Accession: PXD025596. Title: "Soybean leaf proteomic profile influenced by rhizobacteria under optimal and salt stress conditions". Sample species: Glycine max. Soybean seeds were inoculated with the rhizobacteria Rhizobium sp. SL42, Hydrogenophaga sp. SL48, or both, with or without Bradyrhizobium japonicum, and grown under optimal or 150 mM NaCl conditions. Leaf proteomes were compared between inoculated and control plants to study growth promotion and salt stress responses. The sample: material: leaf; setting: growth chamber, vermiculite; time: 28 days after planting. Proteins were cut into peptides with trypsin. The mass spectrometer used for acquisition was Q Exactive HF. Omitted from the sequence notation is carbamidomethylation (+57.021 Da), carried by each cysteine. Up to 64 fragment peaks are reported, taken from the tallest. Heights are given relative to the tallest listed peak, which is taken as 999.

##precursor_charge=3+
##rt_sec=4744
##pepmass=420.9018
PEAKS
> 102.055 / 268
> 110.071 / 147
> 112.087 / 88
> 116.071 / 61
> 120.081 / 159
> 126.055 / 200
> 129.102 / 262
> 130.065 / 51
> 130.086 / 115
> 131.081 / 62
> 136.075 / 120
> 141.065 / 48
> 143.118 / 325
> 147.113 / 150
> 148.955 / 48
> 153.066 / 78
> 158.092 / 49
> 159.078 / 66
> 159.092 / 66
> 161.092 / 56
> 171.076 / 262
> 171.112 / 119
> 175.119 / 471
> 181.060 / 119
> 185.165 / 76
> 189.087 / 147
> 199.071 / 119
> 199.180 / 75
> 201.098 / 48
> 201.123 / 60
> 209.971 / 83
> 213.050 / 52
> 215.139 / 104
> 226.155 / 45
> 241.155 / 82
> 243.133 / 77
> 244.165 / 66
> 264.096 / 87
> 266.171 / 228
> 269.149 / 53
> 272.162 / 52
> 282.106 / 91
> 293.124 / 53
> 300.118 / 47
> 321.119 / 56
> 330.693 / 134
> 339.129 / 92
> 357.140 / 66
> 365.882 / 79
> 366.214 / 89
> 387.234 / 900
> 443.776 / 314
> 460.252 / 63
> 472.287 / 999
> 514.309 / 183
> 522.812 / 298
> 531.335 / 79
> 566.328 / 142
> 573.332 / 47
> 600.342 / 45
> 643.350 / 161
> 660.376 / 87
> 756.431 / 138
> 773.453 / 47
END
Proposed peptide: ESTGILESLRR (prob. 0.99)
PTMs: none
Error: +0.2 ppm
Matched intensity: 64%
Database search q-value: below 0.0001
Fragment matches:
102.06	a1
112.09	Imm-R-17
131.08	int. TG-28
141.07	int. TG-18
143.12	int. GI-28
158.09	y1-17
159.08	int. TG
171.11	int. GI
175.12	y1
189.09	a2
199.07	b2-18
201.12	int. SL
215.14	int. LE-28
243.13	int. LE
266.17	y4(2+)
272.16	int. TGI
300.12	b3-18
330.69	y5(2+)
357.14	b4-18
387.23	y6(2+)
443.78	y7(2+)
472.29	y8(2+)
514.31	y4-17
522.81	y9(2+)
531.34	y4
566.33	y10(2+)
643.35	y5-17
660.38	y5
756.43	y6-17